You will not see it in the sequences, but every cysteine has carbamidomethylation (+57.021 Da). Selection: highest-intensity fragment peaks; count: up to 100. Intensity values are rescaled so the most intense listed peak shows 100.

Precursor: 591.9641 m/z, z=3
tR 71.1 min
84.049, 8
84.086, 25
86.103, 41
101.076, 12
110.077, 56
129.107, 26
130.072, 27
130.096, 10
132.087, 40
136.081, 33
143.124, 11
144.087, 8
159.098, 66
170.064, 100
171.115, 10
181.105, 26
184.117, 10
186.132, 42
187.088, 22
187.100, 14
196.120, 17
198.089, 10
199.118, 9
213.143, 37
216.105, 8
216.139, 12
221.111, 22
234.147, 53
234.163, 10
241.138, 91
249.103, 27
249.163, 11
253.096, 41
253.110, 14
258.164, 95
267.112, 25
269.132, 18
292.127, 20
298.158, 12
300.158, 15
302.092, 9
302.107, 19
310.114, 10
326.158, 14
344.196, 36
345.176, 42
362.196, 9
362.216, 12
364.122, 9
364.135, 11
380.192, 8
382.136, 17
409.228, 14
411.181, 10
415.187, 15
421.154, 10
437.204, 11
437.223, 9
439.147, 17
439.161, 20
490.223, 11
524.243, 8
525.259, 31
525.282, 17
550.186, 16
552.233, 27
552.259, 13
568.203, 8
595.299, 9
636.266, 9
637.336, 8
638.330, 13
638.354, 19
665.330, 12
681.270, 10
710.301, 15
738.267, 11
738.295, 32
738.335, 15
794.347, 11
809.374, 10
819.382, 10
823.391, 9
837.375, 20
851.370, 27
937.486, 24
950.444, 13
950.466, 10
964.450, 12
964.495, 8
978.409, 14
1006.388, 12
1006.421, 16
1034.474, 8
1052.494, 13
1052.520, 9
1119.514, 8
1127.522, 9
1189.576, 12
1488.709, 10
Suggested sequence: WVGLEHDGEILYQSK - firm
Modified residues: none
Calculated mass: 1772.8733 Da
Error: -1.6 ppm
Explained intensity: 25%
Bond coverage: 8 of 14
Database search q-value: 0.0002
Taxon: Helicobacter pylori
Measured neutral mass: 1772.870 Da
Residues whose order the peaks leave open: W1-V2, G3-E5, G8-I10, S14-K15
Annotation:
* 216.139 = y2-H2O
* 234.147 = y2
* 258.164 = a2
* 302.092 = int DGE
* 310.114 = int HDG
* 344.196 = y3-H2O
* 345.176 = y3-NH3
* 362.196 = y3
* 364.122 = int EHD-H2O
* 380.192 = int LEH
* 382.136 = int EHD
* 437.204 = int GLEH
* 439.147 = int EHDG
* 525.259 = y4
* 595.299 = y10++
* 638.354 = y5
* 809.374 = a7
* 819.382 = b7-H2O
* 837.375 = b7
* 937.486 = y8
* 1034.474 = y9-H2O
* 1052.520 = y9
* 1189.576 = y10
* 1488.709 = y13

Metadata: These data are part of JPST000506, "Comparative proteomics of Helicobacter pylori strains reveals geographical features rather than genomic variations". The sample: organism: Helicobacter pylori. Protease used: trypsin.